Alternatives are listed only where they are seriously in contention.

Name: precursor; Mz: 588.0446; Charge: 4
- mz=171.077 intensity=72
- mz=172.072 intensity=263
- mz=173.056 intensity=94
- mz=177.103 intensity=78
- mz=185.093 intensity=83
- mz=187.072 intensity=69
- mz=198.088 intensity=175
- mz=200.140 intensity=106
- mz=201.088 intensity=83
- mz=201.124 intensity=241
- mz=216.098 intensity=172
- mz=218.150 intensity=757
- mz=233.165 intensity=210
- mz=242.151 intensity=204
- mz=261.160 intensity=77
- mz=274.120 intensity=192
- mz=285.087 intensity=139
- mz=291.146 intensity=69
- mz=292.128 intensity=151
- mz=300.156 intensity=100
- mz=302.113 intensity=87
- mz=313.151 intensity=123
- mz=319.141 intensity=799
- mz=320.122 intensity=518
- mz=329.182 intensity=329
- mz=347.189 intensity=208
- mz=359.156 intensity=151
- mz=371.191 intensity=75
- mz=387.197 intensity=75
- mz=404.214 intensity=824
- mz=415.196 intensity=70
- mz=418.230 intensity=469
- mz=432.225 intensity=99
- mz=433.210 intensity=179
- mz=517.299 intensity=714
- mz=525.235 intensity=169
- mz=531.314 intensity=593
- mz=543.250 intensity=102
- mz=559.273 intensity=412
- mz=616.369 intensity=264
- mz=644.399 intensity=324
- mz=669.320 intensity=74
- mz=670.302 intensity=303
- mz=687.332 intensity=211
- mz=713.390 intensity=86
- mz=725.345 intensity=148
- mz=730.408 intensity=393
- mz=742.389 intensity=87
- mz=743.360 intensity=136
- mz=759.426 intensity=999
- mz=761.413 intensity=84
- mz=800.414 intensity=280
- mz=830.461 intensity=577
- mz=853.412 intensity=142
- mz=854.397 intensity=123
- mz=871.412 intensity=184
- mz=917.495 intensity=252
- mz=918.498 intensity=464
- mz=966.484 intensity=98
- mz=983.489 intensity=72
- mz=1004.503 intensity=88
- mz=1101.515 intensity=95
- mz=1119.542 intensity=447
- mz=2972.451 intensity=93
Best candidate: N[Deamidated]GFIQSLKDDPSQSTNVLGEAK [0.90] / NGFIQ[Deamidated]SLKDDPSQSTNVLGEAK [0.05]
Mods: deamidation on N1; Molecular formula: C100H161N27O38; Calculated monoisotopic mass: 2348.1496 Da; Precursor mass error: -0.1 ppm; Matched intensity: 51%; Backbone bonds with an ion: 12 of 21; Protein's organism: Staphylococcus aureus; Measured neutral mass: 2348.149 Da; Residues whose order the peaks leave open: N1-G2, Q5-D9, P11-Q13, S14-T15, A21-K22
Annotated peaks, assuming the first:
- mz=171.077 intensity=72 ann=unknown
- mz=172.072 intensity=263 ann=unknown
- mz=173.056 intensity=94 ann=b2
- mz=177.103 intensity=78 ann=unknown
- mz=185.093 intensity=83 ann=internal PS
- mz=187.072 intensity=69 ann=internal GE
- mz=198.088 intensity=175 ann=internal QS-H2O
- mz=200.140 intensity=106 ann=y2-H2O
- mz=201.088 intensity=83 ann=internal EA
- mz=201.124 intensity=241 ann=y2-NH3
- mz=216.098 intensity=172 ann=internal QS
- mz=218.150 intensity=757 ann=y2
- mz=233.165 intensity=210 ann=internal FI-CO
- mz=242.151 intensity=204 ann=internal IQ
- mz=261.160 intensity=77 ann=internal FI
- mz=274.120 intensity=192 ann=unknown
- mz=285.087 intensity=139 ann=unknown
- mz=291.146 intensity=69 ann=unknown
- mz=292.128 intensity=151 ann=a3
- mz=300.156 intensity=100 ann=internal LGE
- mz=302.113 intensity=87 ann=b3-H2O
- mz=313.151 intensity=123 ann=internal PSQ
- mz=319.141 intensity=799 ann=unknown
- mz=320.122 intensity=518 ann=b3
- mz=329.182 intensity=329 ann=y3-H2O
- mz=347.189 intensity=208 ann=y3
- mz=359.156 intensity=151 ann=internal KDD
- mz=371.191 intensity=75 ann=internal LGEA
- mz=387.197 intensity=75 ann=unknown
- mz=404.214 intensity=824 ann=y4
- mz=415.196 intensity=70 ann=b4-H2O
- mz=418.230 intensity=469 ann=unknown
- mz=432.225 intensity=99 ann=unknown
- mz=433.210 intensity=179 ann=b4
- mz=517.299 intensity=714 ann=y5
- mz=525.235 intensity=169 ann=unknown
- mz=531.314 intensity=593 ann=unknown
- mz=543.250 intensity=102 ann=b5-H2O
- mz=559.273 intensity=412 ann=unknown
- mz=616.369 intensity=264 ann=y6
- mz=644.399 intensity=324 ann=unknown
- mz=669.320 intensity=74 ann=unknown
- mz=670.302 intensity=303 ann=unknown
- mz=687.332 intensity=211 ann=unknown
- mz=713.390 intensity=86 ann=y7-NH3
- mz=725.345 intensity=148 ann=unknown
- mz=730.408 intensity=393 ann=y7
- mz=742.389 intensity=87 ann=unknown
- mz=743.360 intensity=136 ann=b7-H2O
- mz=759.426 intensity=999 ann=unknown
- mz=761.413 intensity=84 ann=unknown
- mz=800.414 intensity=280 ann=unknown
- mz=830.461 intensity=577 ann=unknown
- mz=853.412 intensity=142 ann=unknown
- mz=854.397 intensity=123 ann=unknown
- mz=871.412 intensity=184 ann=unknown
- mz=917.495 intensity=252 ann=unknown
- mz=918.498 intensity=464 ann=y9
- mz=966.484 intensity=98 ann=unknown
- mz=983.489 intensity=72 ann=unknown
- mz=1004.503 intensity=88 ann=b9
- mz=1101.515 intensity=95 ann=b10-H2O
- mz=1119.542 intensity=447 ann=b10
- mz=2972.451 intensity=93 ann=unknown

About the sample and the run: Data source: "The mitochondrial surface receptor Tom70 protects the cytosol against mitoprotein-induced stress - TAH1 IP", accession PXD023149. Source organism: Saccharomyces cerevisiae. The sample: material: cell lysate; extract: GFP-Trap immunoprecipitate. The digestion used trypsin. What were the spectra measured on? Q Exactive HF. Fragments with a clear isotope pattern were recalculated as singly charged ions.